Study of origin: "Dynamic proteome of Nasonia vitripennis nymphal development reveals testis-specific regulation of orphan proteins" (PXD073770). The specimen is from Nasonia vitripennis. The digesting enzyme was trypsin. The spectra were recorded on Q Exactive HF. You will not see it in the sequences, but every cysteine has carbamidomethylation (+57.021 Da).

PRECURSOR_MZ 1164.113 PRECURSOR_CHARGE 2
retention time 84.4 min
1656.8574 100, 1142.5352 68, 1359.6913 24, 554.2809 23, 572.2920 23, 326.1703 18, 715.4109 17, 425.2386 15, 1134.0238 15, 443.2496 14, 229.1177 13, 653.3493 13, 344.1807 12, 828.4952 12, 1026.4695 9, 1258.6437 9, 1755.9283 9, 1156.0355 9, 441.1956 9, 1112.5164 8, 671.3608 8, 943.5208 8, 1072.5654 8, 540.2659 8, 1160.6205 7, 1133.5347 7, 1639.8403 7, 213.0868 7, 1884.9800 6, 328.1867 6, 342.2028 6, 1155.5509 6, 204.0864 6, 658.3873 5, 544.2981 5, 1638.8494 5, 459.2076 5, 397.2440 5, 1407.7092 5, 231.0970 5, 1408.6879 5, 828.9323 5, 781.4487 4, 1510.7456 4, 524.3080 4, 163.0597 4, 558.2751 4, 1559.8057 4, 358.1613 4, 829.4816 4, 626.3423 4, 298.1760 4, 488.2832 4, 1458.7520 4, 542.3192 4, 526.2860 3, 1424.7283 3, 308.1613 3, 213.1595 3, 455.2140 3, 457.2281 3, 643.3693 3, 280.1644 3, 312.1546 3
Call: ETIVEVPTVTWEDIGGLQNVK
Conf.: near certain
Explained intensity: 66% | Bond coverage: 15 of 20 | Protein match: vesicle-fusing ATPase (A0A7M7G6V3) | Order not shown by the fragments: E1-T2, G16-L17, Q18-K21
Interpreted peaks:
  213.0868 b2-H2O+
  213.1595 internal IV
  229.1177 internal VE
  231.0970 b2+
  280.1644 internal VPT-H2O
  298.1760 internal VPT
  326.1703 b3-H2O+
  328.1867 internal VEV
  342.2028 internal IVE
  344.1807 b3+
  358.1613 internal EDI
  397.2440 internal VPTV
  425.2386 b4-H2O+
  443.2496 b4+
  488.2832 y4+
  544.2981 a5+
  554.2809 b5-H2O+
  572.2920 b5+
  643.3693 a6+
  653.3493 b6-H2O+
  658.3873 y6+
  671.3608 b6+
  715.4109 y7+
  828.4952 y8+
  828.9323 y15++
  943.5208 y9+
  1072.5654 y10+
  1258.6437 y11+
  1359.6913 y12+
  1458.7520 y13+
  1559.8057 y14+
  1638.8494 y15-H2O+
  1639.8403 y15-NH3+
  1656.8574 y15+
  1755.9283 y16+
  1884.9800 y17+